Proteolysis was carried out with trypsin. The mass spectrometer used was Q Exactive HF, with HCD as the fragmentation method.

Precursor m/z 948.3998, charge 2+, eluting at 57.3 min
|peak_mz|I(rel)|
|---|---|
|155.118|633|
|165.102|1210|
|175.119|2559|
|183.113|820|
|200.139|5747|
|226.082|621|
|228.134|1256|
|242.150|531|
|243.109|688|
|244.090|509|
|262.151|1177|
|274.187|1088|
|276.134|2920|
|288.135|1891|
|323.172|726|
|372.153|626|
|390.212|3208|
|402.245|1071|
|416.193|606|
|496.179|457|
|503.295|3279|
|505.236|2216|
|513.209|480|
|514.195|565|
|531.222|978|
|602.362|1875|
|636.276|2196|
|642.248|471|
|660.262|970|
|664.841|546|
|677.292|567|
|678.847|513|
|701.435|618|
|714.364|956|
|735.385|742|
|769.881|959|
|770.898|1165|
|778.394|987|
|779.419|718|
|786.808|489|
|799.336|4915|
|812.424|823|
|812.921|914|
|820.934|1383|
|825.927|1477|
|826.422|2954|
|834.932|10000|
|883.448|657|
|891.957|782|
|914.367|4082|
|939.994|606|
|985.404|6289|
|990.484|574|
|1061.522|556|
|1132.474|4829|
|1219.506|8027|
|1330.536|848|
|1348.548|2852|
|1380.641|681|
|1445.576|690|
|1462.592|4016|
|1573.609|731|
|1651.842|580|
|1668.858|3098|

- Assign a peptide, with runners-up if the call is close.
  GTFQNESFADYMDQSR, 0.99

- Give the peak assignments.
  175.119: y1 +R; 262.151: y2 +S; 390.212: y3 +Q; 505.236: y4 +D; 636.276: y5 +M; 799.336: y6 +Y; 914.367: y7 +D; 985.404: y8 +A; 1132.474: y9 +F; 1219.506: y10 +S; 1348.548: y11 +E; 1462.592: y12 +N; 677.292: b6; 1330.536: y11-H2O; 1445.576: y12-NH3; 1573.609: y13-NH3; 288.135: b3-H2O; 416.193: b4-H2O; 531.222: b5-NH3; 660.262: b6-NH3; 226.082: internal-NE-H2O; 243.109: internal-QN; 244.090: internal-NE; 276.134: internal-FQ; 372.153: internal-QNE

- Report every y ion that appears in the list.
  y1, y2, y3, y4, y5, y6, y7, y8, y9, y10, y11 and y12.

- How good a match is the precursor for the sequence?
  Computed m/z 948.3969, giving +3.1 ppm error.